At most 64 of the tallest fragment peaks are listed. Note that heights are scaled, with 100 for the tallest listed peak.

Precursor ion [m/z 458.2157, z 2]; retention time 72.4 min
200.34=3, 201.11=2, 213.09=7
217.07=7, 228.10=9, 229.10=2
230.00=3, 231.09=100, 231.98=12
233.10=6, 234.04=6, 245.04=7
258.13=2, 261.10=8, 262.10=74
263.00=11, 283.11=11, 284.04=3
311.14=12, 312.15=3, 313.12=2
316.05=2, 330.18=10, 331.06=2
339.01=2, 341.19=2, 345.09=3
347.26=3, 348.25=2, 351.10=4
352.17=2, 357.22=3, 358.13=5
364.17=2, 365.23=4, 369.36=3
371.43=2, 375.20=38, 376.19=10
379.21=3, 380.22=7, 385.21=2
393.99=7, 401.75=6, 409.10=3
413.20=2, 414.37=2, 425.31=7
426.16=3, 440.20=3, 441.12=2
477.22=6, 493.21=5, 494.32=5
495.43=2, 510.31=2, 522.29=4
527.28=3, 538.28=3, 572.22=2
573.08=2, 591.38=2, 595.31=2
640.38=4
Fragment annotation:
* 231.09 = y2 +PD
* 262.10 = b2 +FN
* 375.20 = b3 +I
* 522.29 = b4 +F
* 245.04 = b2-NH3
* 357.22 = b3-H2O
* 358.13 = b3-NH3
* 347.26 = a3
* 376.19 = b3 13C
Sequences that fit:
* FNIFYPD	0.80
Measured neutral mass: 914.417 Da

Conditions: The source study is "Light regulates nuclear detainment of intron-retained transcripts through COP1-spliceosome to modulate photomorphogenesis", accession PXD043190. Species sampled: Arabidopsis thaliana. Sample details: genotype: DCS6 overexpression (YFP tag); treatment: immunoprecipitation bait DCS6 (YFP tag). The digestion used trypsin. MS instrument: Orbitrap Fusion | fragmentation: HCD. Low-resolution MS/MS; allow 0.5 m/z on fragment masses.